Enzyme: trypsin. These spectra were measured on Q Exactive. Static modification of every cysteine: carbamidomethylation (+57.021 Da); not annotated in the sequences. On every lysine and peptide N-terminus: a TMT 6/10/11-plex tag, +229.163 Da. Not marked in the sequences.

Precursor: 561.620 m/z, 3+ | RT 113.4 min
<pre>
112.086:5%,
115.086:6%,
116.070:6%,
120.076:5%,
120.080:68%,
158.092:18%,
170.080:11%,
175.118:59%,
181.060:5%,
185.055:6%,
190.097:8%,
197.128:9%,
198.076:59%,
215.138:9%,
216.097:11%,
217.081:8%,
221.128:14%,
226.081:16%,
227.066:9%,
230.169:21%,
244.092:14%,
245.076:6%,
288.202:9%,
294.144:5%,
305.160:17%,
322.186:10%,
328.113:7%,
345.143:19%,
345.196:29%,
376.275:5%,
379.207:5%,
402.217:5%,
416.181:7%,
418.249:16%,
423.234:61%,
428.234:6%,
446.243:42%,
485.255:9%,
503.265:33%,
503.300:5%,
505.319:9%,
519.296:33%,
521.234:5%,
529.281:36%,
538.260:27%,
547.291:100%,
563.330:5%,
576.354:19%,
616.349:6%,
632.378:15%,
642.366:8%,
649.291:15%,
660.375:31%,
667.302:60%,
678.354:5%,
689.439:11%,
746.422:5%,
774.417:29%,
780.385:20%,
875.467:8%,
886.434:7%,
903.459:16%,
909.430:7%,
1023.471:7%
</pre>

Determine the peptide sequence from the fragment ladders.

The precursor's neutral mass is 1681.838 Da, given m/z 561.620 and charge 3+.

Beginning at water plus a proton (19.018), read the y ions from the C-terminus:
y1 175.118: +156.100 = R
y2 322.186: +147.068 = F
y3 423.234: +101.048 = T
y4 538.260: +115.026 = D
y5 667.302: +129.042 = E
y6 780.385: +113.083 = L/I
y7 909.430: +129.045 = E
y8 1023.471: +114.041 = N
Going from the last y ion to the whole peptide (MH+): 659.37 = a gap (residues unknown)

b ladder (N-terminus first), start = proton (1.007):
b1 345.196: +344.189 = D with the terminal +229.16
b2 446.243: +101.047 = T
b3 547.291: +101.048 = T
b4 660.375: +113.084 = L/I
b5 774.417: +114.042 = N
b6 903.459: +129.042 = E

The matching sequence is DTTINEIEDTFR, which has a calculated mass of 1681.836 Da. Caveat: nothing in these steps tells L from I.

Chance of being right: 99%
Explained peaks: 175.118 y1, 322.186 y2, 423.234 y3, 538.260 y4, 667.302 y5, 780.385 y6, 909.430 y7, 1023.471 y8, 345.196 b1, 446.243 b2, 547.291 b3, 660.375 b4, 774.417 b5, 903.459 b6, 158.092 y1-NH3, 305.160 y2-NH3, 521.234 y4-NH3, 649.291 y5-H2O, 428.234 b2-H2O, 529.281 b3-H2O, 642.366 b4-H2O, 886.434 b6-NH3, 418.249 a2, 519.296 a3, 632.378 a4, 746.422 a5, 875.467 a6, 197.128 internal TI-H2O, 215.138 internal TI, 216.097 internal NE-CO, 217.081 internal DT, 226.081 internal NE-H2O, 227.066 internal ED-H2O, 244.092 internal NE, 245.076 internal ED, 112.086 imm. R-NH3, 120.080 imm. F, 230.169 intact tag